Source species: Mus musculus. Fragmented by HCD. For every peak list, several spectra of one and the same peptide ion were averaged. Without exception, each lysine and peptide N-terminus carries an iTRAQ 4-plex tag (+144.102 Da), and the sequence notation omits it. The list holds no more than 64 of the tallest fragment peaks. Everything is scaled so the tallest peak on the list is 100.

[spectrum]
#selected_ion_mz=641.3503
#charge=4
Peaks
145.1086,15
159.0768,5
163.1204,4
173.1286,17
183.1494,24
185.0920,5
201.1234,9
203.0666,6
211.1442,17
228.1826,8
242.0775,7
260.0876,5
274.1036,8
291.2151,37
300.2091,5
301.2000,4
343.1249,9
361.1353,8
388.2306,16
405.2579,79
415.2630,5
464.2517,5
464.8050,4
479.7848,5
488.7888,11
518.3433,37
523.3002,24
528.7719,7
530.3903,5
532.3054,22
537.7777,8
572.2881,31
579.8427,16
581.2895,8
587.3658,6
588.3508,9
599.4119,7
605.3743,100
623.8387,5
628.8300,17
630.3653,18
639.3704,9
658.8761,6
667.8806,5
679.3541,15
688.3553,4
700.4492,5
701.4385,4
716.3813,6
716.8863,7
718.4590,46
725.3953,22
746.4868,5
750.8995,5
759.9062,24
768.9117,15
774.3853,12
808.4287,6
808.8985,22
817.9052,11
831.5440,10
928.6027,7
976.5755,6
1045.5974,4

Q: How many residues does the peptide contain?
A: 19 residues long.

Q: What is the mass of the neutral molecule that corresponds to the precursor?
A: 2561.372 Da; that is (m/z − 1.00728) times 4.

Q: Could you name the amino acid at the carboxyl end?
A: Residue: lysine (K).

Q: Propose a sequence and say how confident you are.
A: KLS(ph)FTESLTGDSPLLSLNK
Certainty: highly likely
Other possibilities: none

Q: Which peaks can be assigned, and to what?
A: 145.11 (intact tag), 159.08 (internal-TG), 173.13 (internal-SL-CO), 183.15 (internal-PL-CO), 185.09 (internal-SP), 201.12 (internal-SL), 203.07 (internal-DS), 211.14 (internal-PL), 242.08 (internal-GDS-H2O), 260.09 (internal-GDS), 274.10 (internal-TGD), 291.22 (y1), 300.21 (b3-H3PO4^2), 361.14 (internal-TGDS), 388.23 (y2-NH3), 405.26 (y2), 464.25 (b5-H2O^2), 464.81 (y7^2), 488.79 (b6-H3PO4^2), 518.34 (y3), 528.77 (b6-H2O^2), 530.39 (b2), 532.31 (b7-H3PO4^2), 537.78 (b6^2), 572.29 (b7-H2O^2), 581.29 (b7^2), 587.37 (y4-H2O), 588.35 (y4-NH3), 599.41 (b3-H3PO4), 605.37 (y4), 628.83 (b8-H2O^2), 639.37 (b9-H3PO4^2), 667.88 (b10-H3PO4^2), 688.36 (b9^2), 700.45 (y5-H2O), 701.44 (y5-NH3), 718.46 (y5), 725.40 (b11-H3PO4^2), 746.49 (b4-H3PO4), 768.91 (b12-H3PO4^2), 774.39 (b11^2), 808.90 (b12-H2O^2), 817.91 (b12^2), 831.54 (y6), 928.60 (y7), 976.58 (b6-H3PO4)

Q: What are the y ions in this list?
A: y1, y2, y3, y4, y5, y6 and y7.

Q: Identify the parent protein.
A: Nuclear factor NF-kappa-B p105 subunit (Nfkb1, P25799), residues 938 to 956.

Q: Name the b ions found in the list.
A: b2, b6, b7, b9, b11 and b12.